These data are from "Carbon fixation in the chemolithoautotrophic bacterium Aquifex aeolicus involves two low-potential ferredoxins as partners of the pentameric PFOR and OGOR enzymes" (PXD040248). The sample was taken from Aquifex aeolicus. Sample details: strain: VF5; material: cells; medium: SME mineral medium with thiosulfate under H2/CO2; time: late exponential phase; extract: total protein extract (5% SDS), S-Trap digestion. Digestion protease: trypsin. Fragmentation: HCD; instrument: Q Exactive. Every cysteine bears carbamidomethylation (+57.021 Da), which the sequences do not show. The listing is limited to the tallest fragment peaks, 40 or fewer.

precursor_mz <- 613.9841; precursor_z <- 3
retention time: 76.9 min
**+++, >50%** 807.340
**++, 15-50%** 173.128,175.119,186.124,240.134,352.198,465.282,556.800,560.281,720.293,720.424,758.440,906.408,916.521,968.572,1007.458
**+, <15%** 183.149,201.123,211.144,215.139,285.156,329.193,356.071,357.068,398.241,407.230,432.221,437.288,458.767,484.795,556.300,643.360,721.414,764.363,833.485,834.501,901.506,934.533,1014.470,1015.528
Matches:
#1 ITHIPTGITVSCQQER (prob. 99%)
Calculated monoisotopic mass: 1838.9309 Da
Error: -0.2 ppm
Bond coverage: 9 of 15
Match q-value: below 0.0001
Protein: Peptide chain release factor 2 (prfB, O67695)
Taxon: Aquifex aeolicus
Measured neutral mass: 1838.930 Da
Order not shown by the fragments: I1-T2, P5-I8, S11-C12, Q14-E15
Fragment matches: 175.119 y_1, 432.221 y_3, 560.281 y_4, 807.340 y_6, 906.408 y_7, 1007.458 y_8, 215.139 b_2, 352.198 b_3, 465.282 b_4, 833.485 b_8, 934.533 b_9, 916.521 b_9-H2O, 458.767 b_9-H2O^2, 437.288 a_4, 173.128 int TV-CO, 183.149 int IP-CO, 201.123 int TV, 211.144 int IP